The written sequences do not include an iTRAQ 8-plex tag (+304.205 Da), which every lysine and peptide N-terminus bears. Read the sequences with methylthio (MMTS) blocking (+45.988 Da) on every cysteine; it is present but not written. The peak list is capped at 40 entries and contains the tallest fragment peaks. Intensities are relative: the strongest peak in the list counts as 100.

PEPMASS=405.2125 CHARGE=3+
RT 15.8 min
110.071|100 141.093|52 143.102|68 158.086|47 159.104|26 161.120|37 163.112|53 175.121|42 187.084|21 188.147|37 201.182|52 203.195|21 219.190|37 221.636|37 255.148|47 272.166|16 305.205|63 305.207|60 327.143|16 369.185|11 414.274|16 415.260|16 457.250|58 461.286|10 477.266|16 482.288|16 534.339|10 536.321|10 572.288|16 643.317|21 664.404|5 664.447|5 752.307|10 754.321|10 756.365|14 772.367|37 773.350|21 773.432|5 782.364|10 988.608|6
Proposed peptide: HEADANPR (99%)
PTMs: only the fixed ones
Monoisotopic mass: 1212.6154 Da
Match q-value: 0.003
Protein: MAGUK p55 subfamily member 7 (MPP7, Q5T2T1)
Protein positions: 277-284
Protein's organism: Homo sapiens
Fragment matches:
  175.121 y(1)
  457.250 y(4)
  572.288 y(5)
  643.317 y(6)
  772.367 y(7)
  221.636 b(1)++
  255.148 y(2)-NH3
  369.185 y(3)-NH3
  414.274 a(1)
  110.071 H immonium

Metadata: Organism(s): Homo sapiens. Sample details: strain: Calu-3; material: cells. Proteolytic enzyme: trypsin. Spectrometer: TripleTOF 5600.